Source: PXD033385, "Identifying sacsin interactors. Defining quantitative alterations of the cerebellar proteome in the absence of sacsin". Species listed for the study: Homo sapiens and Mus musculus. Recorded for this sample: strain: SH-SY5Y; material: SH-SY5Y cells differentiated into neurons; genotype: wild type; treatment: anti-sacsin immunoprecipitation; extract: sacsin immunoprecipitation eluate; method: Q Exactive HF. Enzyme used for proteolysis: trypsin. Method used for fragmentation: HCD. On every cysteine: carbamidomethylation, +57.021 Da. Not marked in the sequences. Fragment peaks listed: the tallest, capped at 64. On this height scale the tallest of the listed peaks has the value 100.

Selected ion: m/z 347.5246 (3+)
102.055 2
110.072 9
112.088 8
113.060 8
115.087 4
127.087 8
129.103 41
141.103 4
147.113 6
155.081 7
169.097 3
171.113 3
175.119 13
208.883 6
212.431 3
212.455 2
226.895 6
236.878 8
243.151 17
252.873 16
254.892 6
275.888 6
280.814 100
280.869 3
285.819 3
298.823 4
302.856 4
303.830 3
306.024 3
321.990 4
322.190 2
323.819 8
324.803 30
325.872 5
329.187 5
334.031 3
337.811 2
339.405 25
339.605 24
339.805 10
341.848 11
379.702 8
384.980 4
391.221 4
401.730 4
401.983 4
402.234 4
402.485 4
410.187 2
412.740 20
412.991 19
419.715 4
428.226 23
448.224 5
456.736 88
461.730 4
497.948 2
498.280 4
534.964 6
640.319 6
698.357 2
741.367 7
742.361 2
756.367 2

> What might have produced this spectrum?
- KGPTGDRGPR (prob. 99%)

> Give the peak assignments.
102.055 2 ?
110.072 9 ?
112.088 8 imm(R-NH3)
113.060 8 ?
115.087 4 ?
127.087 8 ?
129.103 41 ?
141.103 4 ?
147.113 6 ?
155.081 7 ?
169.097 3 b2-NH3
171.113 3 ?
175.119 13 y1
208.883 6 ?
212.431 3 ?
212.455 2 ?
226.895 6 ?
236.878 8 ?
243.151 17 y4++
252.873 16 ?
254.892 6 ?
275.888 6 ?
280.814 100 ?
280.869 3 ?
285.819 3 y8+++
298.823 4 ?
302.856 4 ?
303.830 3 ?
306.024 3 ?
321.990 4 ?
322.190 2 ?
323.819 8 ?
324.803 30 ?
325.872 5 ?
329.187 5 ?
334.031 3 ?
337.811 2 ?
339.405 25 ?
339.605 24 ?
339.805 10 ?
341.848 11 precursor-NH3+++
379.702 8 y7++
384.980 4 ?
391.221 4 ?
401.730 4 ?
401.983 4 ?
402.234 4 ?
402.485 4 ?
410.187 2 ?
412.740 20 ?
412.991 19 ?
419.715 4 y8-NH3++
428.226 23 y8++
448.224 5 y9-NH3++
456.736 88 y9++
461.730 4 ?
497.948 2 ?
498.280 4 ?
534.964 6 ?
640.319 6 y6-NH3
698.357 2 ?
741.367 7 y7-NH3
742.361 2 ?
756.367 2 ?